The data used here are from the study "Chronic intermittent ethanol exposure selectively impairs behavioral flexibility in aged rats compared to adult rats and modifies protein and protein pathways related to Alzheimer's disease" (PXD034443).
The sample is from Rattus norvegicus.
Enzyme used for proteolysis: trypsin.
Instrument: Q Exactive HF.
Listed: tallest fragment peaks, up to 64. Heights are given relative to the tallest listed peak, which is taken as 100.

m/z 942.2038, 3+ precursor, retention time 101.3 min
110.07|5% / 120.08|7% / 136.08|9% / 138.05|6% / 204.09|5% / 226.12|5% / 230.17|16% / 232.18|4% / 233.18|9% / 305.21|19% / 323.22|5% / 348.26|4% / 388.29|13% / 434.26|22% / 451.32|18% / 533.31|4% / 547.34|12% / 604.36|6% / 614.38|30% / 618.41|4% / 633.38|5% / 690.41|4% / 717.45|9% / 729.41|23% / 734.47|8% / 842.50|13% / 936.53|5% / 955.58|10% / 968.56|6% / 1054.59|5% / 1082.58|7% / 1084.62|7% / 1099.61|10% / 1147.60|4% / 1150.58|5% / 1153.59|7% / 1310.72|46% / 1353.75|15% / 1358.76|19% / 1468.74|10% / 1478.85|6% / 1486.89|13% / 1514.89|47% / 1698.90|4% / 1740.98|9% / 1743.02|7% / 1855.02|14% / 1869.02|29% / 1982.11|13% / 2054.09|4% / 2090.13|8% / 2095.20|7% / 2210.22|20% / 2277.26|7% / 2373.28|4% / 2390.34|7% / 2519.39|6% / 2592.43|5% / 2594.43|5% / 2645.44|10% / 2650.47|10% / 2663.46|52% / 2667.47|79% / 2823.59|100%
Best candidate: [TMTpro]-EIGLW[Dioxidation]FK[TMTpro]PEELIDYK[TMTpro]
ID confidence: strong, 90%
PTMs: a TMTpro tag on the N-terminus, dioxidation on W5, a TMTpro tag on K7 and a TMTpro tag on K15
Calculated mass: 2823.5880 Da
Explained intensity: 36%
Cleavages seen: 12 of 14
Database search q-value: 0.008
Measured neutral mass: 2823.590 Da
Peaks accounted for:
F immonium: 120.08
Y immonium: 136.08
whole tag: 305.21
b1: 434.26
y1: 451.32
b2: 547.34
b3: 604.36
y2: 614.38
b4: 717.45
y3: 729.41
y4: 842.50
precursor-NH3 3+: 936.53
y5: 955.58
y11 2+: 1054.59
b6: 1082.58
y6: 1084.62
y8: 1310.72
a7: 1486.89
b7: 1514.89
b9: 1740.98
y9: 1743.02